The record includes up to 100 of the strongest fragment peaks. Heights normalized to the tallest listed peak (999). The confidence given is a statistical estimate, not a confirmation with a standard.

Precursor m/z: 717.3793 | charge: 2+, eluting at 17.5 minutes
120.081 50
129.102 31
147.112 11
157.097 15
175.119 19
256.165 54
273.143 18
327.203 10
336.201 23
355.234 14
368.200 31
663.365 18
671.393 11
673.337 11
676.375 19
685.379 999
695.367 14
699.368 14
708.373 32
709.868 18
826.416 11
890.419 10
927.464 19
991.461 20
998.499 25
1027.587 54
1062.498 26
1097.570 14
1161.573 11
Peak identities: a2 = 129.102, b2 = 157.097, y1 = 175.119, b3 = 256.165, b4 = 355.234, y6-CH4SO = 671.393, precursor-CH4SO^2 = 685.379, b8 = 699.368, precursor-H2O^2 = 708.373, y8-NH3 = 890.419, y9-NH3 = 991.461, y10-NH3 = 1062.498, y11-NH3 = 1161.573
Peptide call: GVVVATGDRTVM[Oxidation]GR (confidence 90%)
Modified residues: oxidation on M12
Molecular formula: C58H104N20O20S
Error: -1.1 ppm
Bond coverage: 5 of 13
From protein: Sodium/potassium-transporting ATPase subunit alpha-3 (ATP1A3, P13637)
Order not shown by the fragments: G1-V2, A5-D8, R9-G13

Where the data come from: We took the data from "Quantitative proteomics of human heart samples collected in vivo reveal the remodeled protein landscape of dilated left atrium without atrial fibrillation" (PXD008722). The sample is from Homo sapiens. Proteins were cut into peptides with trypsin. Mass spectrometer: Q Exactive. Fragmentation method: HCD.